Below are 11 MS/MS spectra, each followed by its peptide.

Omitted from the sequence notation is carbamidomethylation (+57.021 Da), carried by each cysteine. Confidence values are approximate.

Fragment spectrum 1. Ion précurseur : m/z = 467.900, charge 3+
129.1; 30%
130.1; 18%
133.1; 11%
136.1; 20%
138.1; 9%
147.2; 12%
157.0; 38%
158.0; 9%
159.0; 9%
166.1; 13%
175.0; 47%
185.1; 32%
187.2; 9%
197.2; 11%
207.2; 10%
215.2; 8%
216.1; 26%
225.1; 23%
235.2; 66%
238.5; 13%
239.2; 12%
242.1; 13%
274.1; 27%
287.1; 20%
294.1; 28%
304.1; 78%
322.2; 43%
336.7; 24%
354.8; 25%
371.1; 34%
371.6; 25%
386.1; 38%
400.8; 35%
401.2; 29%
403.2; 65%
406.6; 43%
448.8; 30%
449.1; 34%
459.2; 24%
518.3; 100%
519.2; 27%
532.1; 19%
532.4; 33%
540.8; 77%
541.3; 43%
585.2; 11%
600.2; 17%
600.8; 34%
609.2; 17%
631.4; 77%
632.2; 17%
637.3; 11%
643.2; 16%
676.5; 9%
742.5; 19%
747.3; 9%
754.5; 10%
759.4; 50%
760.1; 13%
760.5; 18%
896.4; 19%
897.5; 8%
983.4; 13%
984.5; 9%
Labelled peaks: 175.0 = y1; 304.1 = y2; 403.2 = y3; 518.3 = y4; 631.4 = y5; 759.4 = y6; 896.4 = y7; 449.1 = y7²⁺; 983.4 = y8; 540.8 = y9²⁺; 609.2 = y10²⁺; 406.6 = y10³⁺; 185.1 = b2; 643.2 = b6; 386.1 = b7²⁺; 287.1 = y2-NH3; 401.2 = b4-H2O; 157.0 = a2 or y1-H2O; 322.2 = b3 or b6²⁺; 519.2 = y4+i; 632.2 = y5+i; 897.5 = y7+i; 984.5 = y8+i
Possible identities:
1) SPHPSHQIDVER - firm, 99%
Intensity explained: 52% | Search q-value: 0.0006 | Measured neutral mass: 1400.678 Da

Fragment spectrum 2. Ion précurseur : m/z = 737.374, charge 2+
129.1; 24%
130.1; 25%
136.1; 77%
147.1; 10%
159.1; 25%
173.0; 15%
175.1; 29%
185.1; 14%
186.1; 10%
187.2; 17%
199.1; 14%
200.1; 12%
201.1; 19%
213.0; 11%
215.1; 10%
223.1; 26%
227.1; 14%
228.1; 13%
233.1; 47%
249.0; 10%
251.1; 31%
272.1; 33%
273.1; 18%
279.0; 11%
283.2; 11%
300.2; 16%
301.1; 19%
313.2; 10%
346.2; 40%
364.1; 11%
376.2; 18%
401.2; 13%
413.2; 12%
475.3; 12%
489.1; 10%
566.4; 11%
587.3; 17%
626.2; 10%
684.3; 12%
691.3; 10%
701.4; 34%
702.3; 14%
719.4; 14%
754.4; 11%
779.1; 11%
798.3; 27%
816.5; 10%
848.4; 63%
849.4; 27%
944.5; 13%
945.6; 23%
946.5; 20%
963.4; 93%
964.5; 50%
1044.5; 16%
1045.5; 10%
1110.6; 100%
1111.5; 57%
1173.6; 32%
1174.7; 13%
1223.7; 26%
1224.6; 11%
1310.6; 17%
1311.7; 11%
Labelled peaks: 175.1 = y1; 401.2 = y3; 587.3 = y5; 701.4 = y6; 848.4 = y7; 963.4 = y8; 1110.6 = y9; 1223.7 = y10; 1310.6 = y11; 251.1 = b2; 364.1 = b3; 626.2 = b5; 944.5 = b8; 684.3 = y6-NH3; 233.1 = b2-H2O; 346.2 = b3-H2O; 223.1 = a2; 702.3 = y6+i; 849.4 = y7+i; 964.5 = y8+i; 1111.5 = y9+i; 1224.6 = y10+i; 1311.7 = y11+i
Possible identities:
1) YSLFDFNGEILR - firm, 99%
Intensity explained: 52% | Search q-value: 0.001 | Measured neutral mass: 1472.733 Da

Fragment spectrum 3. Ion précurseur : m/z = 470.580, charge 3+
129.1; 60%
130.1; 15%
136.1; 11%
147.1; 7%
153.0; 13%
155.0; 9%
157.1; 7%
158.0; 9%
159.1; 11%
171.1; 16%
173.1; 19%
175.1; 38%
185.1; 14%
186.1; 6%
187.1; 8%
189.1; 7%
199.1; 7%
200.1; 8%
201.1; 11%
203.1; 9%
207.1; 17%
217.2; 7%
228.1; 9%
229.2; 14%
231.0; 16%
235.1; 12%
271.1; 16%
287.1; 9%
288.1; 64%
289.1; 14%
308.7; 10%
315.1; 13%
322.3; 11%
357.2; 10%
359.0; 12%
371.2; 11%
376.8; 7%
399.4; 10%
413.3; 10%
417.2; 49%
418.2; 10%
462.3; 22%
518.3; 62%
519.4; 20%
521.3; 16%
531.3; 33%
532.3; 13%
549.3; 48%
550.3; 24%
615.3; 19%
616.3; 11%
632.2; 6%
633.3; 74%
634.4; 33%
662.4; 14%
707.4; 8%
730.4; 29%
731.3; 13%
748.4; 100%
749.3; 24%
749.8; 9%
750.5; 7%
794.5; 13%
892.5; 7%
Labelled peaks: 175.1 = y1; 288.1 = y2; 417.2 = y3; 518.3 = y4; 633.3 = y5; 748.4 = y6; 228.1 = b2; 315.1 = b3; 462.3 = b4; 549.3 = b5; 662.4 = b6; 892.5 = b8; 157.1 = y1-H2O; 615.3 = y5-H2O; 730.4 = y6-H2O; 632.2 = y11-H2O²⁺; 531.3 = b5-H2O; 200.1 = a2; 287.1 = a3; 521.3 = a5; 158.0 = b3²⁺ or y1-NH3; 418.2 = y3+i; 519.4 = y4+i; 532.3 = b5-H2O+i; 634.4 = y5+i; 731.3 = y6-H2O+i; 749.3 = y6+i
Possible identities:
1) KVSFSLDDTEIR - firm, 99%
Intensity explained: 61% | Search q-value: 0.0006 | Measured neutral mass: 1408.718 Da

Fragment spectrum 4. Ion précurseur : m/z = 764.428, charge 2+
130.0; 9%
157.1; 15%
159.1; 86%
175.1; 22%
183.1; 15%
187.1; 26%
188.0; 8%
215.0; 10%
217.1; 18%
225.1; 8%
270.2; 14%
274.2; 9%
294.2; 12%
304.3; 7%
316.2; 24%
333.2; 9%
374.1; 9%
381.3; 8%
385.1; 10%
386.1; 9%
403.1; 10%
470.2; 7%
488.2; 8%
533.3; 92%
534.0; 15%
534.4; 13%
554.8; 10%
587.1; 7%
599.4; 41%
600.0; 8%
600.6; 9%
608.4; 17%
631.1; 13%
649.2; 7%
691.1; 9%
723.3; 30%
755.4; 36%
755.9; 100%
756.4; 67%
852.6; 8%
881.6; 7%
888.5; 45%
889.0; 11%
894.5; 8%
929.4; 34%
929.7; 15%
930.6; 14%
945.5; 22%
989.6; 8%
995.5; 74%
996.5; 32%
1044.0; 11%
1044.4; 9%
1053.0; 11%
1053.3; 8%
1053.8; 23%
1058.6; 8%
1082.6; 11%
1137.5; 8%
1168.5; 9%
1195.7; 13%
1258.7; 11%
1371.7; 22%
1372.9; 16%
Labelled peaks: 175.1 = y1; 333.2 = y3; 533.3 = y5; 381.3 = y7²⁺; 929.4 = y9; 1058.6 = y10; 1258.7 = y12; 1371.7 = y13; 270.2 = b2; 470.2 = b4; 599.4 = b5; 995.5 = b9; 1082.6 = b10; 1195.7 = b11; 157.1 = y1-H2O; 316.2 = y3-NH3; 755.9 = precursor-H2O²⁺; 756.4 = precursor-NH3²⁺; 996.5 = b9+i; 1372.9 = y13+i
Possible identities:
1) RLSLEPAIDSITGR - firm, 99%
Intensity explained: 49% | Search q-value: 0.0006 | Measured neutral mass: 1526.841 Da

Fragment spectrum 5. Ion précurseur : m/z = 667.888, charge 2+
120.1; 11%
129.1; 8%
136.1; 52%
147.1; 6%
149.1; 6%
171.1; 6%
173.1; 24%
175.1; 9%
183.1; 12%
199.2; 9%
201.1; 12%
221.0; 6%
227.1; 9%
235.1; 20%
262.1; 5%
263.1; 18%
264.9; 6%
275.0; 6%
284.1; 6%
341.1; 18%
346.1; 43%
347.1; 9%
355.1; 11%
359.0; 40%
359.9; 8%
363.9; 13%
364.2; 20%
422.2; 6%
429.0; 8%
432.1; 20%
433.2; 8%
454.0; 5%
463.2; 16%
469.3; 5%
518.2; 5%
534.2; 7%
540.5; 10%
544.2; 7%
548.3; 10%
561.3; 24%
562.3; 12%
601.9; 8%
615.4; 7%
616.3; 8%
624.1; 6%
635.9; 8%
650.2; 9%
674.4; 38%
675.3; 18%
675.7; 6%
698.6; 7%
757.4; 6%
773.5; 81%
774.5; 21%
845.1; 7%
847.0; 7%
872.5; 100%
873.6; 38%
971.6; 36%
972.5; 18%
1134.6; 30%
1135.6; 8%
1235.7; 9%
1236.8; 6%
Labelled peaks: 175.1 = y1; 262.1 = y2; 432.1 = y4; 561.3 = y5; 674.4 = y6; 773.5 = y7; 872.5 = y8; 971.6 = y9; 1134.6 = y10; 1235.7 = y11; 201.1 = b2; 364.2 = b3; 463.2 = b4; 562.3 = b5; 183.1 = b2-H2O; 346.1 = b3-H2O; 757.4 = b7-NH3; 173.1 = a2; 534.2 = a5; 136.1 = immonium Y; 433.2 = y4+i; 675.3 = y6+i; 873.6 = y8+i; 972.5 = y9+i; 1135.6 = y10+i; 1236.8 = y11+i
Possible identities:
1) VTYVVVLEGLSR - firm, 99%
Intensity explained: 64% | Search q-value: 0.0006 | Measured neutral mass: 1333.761 Da

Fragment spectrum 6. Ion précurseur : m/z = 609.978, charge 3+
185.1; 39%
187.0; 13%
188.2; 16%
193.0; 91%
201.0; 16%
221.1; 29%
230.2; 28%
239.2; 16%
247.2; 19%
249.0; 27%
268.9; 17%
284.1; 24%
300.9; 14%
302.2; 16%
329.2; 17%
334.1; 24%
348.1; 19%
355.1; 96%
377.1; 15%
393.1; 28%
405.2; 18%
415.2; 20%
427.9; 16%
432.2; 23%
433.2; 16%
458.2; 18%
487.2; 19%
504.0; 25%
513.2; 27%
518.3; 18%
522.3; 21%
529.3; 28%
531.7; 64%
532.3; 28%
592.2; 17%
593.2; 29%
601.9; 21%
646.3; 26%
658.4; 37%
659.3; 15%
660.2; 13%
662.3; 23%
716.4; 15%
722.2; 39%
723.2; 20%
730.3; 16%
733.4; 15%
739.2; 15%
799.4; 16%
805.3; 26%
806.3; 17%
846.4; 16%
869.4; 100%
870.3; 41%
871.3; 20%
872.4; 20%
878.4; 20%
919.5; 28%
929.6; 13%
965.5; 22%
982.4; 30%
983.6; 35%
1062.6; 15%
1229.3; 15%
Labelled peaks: 393.1 = y3; 522.3 = y4; 593.2 = y5; 722.2 = y6; 869.4 = y7; 982.4 = y8; 221.1 = b2; 334.1 = b3; 662.3 = b6; 733.4 = b7; 846.4 = b8; 529.3 = b5-H2O; 193.0 = a2; 405.2 = a4; 723.2 = y6+i; 870.3 = y7+i
Possible identities:
1) GYLVNDAIIFEAEM(+15.99)VK - firm, 99%
Intensity explained: 34% | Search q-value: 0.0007 | Measured neutral mass: 1826.912 Da

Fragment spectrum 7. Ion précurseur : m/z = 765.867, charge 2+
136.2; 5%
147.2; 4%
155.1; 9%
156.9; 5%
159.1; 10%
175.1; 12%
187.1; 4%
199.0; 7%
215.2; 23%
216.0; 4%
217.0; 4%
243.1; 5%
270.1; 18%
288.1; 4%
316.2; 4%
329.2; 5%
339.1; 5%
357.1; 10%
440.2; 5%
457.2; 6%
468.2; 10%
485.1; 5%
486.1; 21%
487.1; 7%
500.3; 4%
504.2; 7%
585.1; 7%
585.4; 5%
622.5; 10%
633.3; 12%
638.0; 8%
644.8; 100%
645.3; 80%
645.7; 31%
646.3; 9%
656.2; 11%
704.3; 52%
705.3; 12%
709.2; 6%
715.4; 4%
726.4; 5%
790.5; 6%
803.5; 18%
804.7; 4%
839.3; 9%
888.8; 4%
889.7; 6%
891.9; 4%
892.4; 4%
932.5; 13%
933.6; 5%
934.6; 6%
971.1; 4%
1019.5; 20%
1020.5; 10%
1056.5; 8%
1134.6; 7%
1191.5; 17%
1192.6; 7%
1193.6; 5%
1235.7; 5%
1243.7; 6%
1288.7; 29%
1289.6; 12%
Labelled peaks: 175.1 = y1; 504.2 = y4; 633.3 = y5; 704.3 = y6; 803.5 = y7; 932.5 = y8; 1019.5 = y9; 1134.6 = y10; 1191.5 = y11; 1288.7 = y12; 644.8 = y12²⁺; 243.1 = b2; 215.2 = a2; 705.3 = y6+i; 804.7 = y7+i; 933.6 = y8+i; 1020.5 = y9+i; 1192.6 = y11+i; 1289.6 = y12+i
Possible identities:
1) ELPGDSEVAESLER - firm, 99%
Intensity explained: 48% | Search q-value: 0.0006 | Measured neutral mass: 1529.719 Da

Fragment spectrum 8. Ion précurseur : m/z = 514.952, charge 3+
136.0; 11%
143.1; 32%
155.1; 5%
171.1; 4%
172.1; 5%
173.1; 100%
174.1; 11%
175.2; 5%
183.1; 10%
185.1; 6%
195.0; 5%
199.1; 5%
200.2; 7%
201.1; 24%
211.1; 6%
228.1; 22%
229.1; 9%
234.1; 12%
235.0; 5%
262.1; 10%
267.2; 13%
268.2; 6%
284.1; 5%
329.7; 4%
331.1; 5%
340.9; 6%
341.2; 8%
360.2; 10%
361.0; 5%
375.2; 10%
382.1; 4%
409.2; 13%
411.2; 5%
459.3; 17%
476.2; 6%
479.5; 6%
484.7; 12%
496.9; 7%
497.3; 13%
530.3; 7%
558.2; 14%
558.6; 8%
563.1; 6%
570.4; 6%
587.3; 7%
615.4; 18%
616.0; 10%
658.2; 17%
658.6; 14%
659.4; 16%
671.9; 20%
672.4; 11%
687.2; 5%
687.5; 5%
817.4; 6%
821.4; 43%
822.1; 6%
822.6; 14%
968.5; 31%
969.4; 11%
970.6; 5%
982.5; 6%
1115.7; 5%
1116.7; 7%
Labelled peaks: 360.2 = y3; 459.3 = y4; 587.3 = y5; 658.2 = y6; 329.7 = y6²⁺; 821.4 = y7; 968.5 = y8; 484.7 = y8²⁺; 558.6 = y9²⁺; 615.4 = y10²⁺; 671.9 = y11²⁺; 201.1 = b2; 183.1 = b2-H2O; 173.1 = a2; 136.0 = immonium Y; 969.4 = y8+i
Possible identities:
1) SLLNFFYAQVGRK - firm, 99%
Intensity explained: 46% | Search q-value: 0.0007 | Measured neutral mass: 1541.834 Da

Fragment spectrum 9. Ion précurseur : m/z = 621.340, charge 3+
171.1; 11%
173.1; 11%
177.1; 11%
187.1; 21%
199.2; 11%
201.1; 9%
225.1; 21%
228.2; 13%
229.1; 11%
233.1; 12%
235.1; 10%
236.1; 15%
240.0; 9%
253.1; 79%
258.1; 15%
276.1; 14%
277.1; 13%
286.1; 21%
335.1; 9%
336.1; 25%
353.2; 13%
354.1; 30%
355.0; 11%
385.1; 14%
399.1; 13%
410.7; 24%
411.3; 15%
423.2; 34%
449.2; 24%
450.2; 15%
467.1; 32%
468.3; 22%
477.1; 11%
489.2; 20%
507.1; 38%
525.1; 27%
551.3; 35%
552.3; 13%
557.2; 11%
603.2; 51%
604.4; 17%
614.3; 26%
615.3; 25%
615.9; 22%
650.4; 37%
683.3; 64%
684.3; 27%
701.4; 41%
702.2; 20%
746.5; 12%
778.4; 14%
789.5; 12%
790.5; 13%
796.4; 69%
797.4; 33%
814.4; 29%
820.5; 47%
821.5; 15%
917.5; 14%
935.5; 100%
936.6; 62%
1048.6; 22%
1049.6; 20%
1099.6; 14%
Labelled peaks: 276.1 = y2; 423.2 = y3; 551.3 = y4; 650.4 = y5; 820.5 = y7; 410.7 = y7²⁺; 935.5 = y8; 1048.6 = y9; 525.1 = y9²⁺; 253.1 = b2; 354.1 = b3; 467.1 = b4; 614.3 = b5; 701.4 = b6; 814.4 = b7; 1099.6 = b10; 258.1 = y2-H2O; 917.5 = y8-H2O; 336.1 = b3-H2O; 449.2 = b4-H2O; 683.3 = b6-H2O; 225.1 = a2; 796.4 = b7-H2O or y14-H2O²⁺; 552.3 = y4+i; 684.3 = b6-H2O+i; 702.2 = b6+i; 821.5 = y7+i; 936.6 = y8+i
Possible identities:
1) DHTIFSLIDGLVKFEK - firm, 99%
Intensity explained: 62% | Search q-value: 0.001 | Measured neutral mass: 1860.998 Da

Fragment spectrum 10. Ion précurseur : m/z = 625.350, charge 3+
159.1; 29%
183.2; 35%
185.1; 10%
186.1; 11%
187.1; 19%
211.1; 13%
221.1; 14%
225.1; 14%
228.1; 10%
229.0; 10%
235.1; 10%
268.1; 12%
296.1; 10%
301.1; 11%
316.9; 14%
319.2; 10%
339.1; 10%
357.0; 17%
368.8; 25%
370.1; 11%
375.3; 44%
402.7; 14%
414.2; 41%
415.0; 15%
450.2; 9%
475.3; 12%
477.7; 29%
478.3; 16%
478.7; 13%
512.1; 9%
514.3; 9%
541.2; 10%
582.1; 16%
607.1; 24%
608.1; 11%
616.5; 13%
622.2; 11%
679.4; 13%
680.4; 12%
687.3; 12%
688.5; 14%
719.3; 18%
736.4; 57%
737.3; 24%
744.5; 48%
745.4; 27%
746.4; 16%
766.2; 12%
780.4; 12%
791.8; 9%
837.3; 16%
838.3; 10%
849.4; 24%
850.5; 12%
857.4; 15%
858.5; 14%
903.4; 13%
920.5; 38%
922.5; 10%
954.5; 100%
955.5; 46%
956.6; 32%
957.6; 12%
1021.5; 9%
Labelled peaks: 159.1 = y3²⁺; 414.2 = y4; 687.3 = y6; 744.5 = y7; 857.4 = y8; 954.5 = y9; 477.7 = y9²⁺; 736.4 = b6; 368.8 = b6²⁺; 849.4 = b7; 920.5 = b8; 719.3 = b6-NH3; 319.2 = a3; 415.0 = y4+i; 737.3 = b6+i; 745.4 = y7+i; 850.5 = b7+i; 955.5 = y9+i
Possible identities:
1) KFAFQNLAPLGCLPAVK - firm, 99%
Intensity explained: 47% | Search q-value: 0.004 | Measured neutral mass: 1873.028 Da

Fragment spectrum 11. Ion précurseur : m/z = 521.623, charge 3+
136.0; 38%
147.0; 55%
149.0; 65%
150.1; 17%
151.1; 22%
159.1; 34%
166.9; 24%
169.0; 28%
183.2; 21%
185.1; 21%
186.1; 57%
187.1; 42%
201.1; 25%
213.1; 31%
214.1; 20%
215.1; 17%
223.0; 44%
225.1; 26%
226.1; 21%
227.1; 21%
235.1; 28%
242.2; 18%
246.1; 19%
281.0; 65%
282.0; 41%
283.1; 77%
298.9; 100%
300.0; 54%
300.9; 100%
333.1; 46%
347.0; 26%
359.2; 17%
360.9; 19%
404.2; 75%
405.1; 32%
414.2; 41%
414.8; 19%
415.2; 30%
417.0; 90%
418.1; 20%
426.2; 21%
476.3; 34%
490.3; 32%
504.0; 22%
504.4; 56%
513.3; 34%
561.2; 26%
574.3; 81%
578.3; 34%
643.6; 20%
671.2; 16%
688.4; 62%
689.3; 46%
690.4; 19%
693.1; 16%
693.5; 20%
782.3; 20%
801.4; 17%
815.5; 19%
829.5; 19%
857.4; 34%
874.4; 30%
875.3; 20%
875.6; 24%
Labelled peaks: 147.0 = y1; 246.1 = y2; 333.1 = y3; 404.2 = y4; 574.3 = y6; 688.4 = y7; 874.4 = y9; 242.2 = b2; 504.4 = b4; 561.2 = b5; 225.1 = b2-NH3; 136.0 = immonium Y; 875.3 = y9+i
Possible identities:
1) KIYVGQGENGIASVK - firm, 99%
Intensity explained: 24% | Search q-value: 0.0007 | Measured neutral mass: 1561.847 Da

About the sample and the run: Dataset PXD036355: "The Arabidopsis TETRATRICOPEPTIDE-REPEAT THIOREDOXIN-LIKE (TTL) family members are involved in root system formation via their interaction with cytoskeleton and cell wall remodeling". Organism: Arabidopsis thaliana. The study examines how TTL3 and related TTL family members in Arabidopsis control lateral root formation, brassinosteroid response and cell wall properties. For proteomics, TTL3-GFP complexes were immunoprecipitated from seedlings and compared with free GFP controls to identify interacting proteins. The peptides come from proteins digested with trypsin. Acquired on Orbitrap Fusion. The fragment scans are low resolution (about ±0.5 m/z).